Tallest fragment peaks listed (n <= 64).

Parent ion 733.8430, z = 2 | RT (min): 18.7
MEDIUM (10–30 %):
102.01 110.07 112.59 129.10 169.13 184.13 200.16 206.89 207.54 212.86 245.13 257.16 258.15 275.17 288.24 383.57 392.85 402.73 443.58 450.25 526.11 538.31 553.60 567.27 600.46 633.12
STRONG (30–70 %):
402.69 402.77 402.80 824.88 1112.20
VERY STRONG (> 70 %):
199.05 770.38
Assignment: LMNNSHGVDSHQK (fairly high, 90%)
Molecular formula: C59H95N21O21S | Precursor mass error: -1.2 ppm | Explained intensity: 25% | Bonds covered: 3 of 12 | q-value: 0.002 | From protein: Erythrocyte membrane protein, putative (A0A5K4F7L8) | Protein positions: 574-586 | Organism: Schistosoma mansoni | Neutral mass: 1465.671 Da | Residues the ladder does not order: L1-M2, N3-H6, G7-H11, Q12-K13
Peak assignments:
275.17  y2 +QK
770.38  y7
245.13  b2 +LM
129.10  y1-H2O
257.16  y2-H2O
258.15  y2-NH3
110.07  immonium H

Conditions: The biological material was derived from Schistosoma mansoni. Sample conditions: material: esophageal fragment of adult worm; time: adult, 45 days after mouse infection. Proteolytic enzyme: trypsin. Instrument used: Q Exactive HF.